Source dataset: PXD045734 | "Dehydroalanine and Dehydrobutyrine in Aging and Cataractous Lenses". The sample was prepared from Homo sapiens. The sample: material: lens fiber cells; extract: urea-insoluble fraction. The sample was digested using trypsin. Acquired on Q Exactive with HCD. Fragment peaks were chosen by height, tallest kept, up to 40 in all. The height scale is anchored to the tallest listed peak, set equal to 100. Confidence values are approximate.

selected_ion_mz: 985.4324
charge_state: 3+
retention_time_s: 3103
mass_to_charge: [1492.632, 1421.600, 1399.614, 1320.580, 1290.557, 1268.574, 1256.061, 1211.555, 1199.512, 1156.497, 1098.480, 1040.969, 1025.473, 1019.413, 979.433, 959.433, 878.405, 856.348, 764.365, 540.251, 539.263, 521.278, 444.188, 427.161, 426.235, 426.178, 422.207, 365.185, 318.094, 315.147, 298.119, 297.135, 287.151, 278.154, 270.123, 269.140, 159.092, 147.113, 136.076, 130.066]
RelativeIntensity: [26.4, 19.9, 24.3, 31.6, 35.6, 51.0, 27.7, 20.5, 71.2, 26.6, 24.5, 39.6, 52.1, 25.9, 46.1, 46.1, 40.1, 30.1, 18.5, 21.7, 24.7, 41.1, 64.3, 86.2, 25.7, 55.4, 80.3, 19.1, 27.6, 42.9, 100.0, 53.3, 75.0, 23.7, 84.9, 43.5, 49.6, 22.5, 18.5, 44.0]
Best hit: none found